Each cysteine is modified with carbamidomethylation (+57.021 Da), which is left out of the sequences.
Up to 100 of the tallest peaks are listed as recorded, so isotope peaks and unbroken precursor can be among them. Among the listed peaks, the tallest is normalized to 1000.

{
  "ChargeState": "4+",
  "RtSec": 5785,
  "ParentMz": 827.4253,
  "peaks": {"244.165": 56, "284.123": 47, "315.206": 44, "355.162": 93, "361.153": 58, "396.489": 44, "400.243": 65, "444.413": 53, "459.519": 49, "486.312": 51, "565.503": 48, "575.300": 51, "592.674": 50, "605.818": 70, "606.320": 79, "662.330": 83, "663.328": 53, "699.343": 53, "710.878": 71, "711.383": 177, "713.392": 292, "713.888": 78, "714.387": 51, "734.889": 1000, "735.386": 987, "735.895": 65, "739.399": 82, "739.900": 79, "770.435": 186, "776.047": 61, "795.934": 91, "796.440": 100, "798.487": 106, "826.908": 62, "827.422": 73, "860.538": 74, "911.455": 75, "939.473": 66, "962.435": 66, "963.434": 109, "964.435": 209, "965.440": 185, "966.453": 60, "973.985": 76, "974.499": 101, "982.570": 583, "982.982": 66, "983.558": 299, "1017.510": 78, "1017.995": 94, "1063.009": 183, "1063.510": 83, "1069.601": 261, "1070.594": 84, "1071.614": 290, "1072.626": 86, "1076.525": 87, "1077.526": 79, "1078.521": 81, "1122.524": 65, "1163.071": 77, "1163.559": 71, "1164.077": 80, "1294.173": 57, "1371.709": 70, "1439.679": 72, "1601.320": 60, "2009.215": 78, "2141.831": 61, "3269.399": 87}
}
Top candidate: RQAGLGSSRPEAPLGLDDGSCLSPSPSLINVR 0.90
Mods: only the fixed ones
Chemical formula: C138H232N44O48S
Monoisotopic mass: 3305.6786 Da
Mass error: -2.0 ppm
Backbone bonds with an ion: 10 of 31
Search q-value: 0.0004
Organism: Mus musculus
Peaks accounted for:
- y7+, 798.487
- y9+, 982.570
- y10+, 1069.601
- b12++, 605.818
- b14++, 710.878
- b15++, 739.399
- b16++, 795.934
- b19++, 939.473
- b20++, 982.982
- b21++, 1063.009
- b23++, 1163.071
- y14-H2O++, 734.889
- b20-H2O++, 973.985
- b20-NH3++, 974.499
- prec++++, 827.422
- internal-SCL, 361.153
- b12++ isotope, 606.320
- y14-H2O++ isotope, 735.386
- y14-H2O++ 2nd isotope, 735.895
- b15++ isotope, 739.900
- b16++ isotope, 796.440
- b21++ isotope, 1063.510

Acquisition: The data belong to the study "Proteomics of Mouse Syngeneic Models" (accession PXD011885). The sample material stems from Mus musculus. The sample: strain: MC38; tumor type: colorectal cancer; extract: membrane-enriched fraction. The protein sample was treated with trypsin for digestion. Acquired on Q Exactive with HCD.